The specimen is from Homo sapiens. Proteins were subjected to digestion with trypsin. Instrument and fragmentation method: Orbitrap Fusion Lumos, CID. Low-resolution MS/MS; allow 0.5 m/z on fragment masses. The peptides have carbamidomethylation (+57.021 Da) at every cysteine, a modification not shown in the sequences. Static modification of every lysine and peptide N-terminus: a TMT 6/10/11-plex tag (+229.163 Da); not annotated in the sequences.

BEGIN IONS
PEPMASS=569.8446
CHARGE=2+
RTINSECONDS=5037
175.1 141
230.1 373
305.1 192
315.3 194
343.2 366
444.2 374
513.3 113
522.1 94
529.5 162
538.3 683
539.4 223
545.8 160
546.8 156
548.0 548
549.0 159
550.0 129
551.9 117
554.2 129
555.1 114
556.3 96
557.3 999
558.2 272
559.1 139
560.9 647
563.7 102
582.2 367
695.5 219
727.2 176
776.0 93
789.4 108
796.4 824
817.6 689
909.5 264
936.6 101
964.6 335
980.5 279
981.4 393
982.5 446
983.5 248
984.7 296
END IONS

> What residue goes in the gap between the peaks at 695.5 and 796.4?
Here the gap is 100.9, a match for threonine (T) with its residue mass of 101.0.

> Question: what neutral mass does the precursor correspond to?
1137.675 Da, found by subtracting 1.00728 from the m/z and multiplying the difference by 2.

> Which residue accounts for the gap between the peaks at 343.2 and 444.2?
The match is threonine (T): gap 101.0, residue mass 101.0.

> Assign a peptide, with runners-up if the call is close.
1. LTIPYFR [98%]

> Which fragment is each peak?
175.1 y1+, 305.1 y2-NH3+, 315.3 a1+, 343.2 b1+, 444.2 b2+, 529.5 a3+, 557.3 b3+, 558.2 b3+ isotope, 560.9 p-H2O++, 582.2 y4+, 695.5 y5+, 796.4 y6+, 817.6 b5+, 964.6 b6+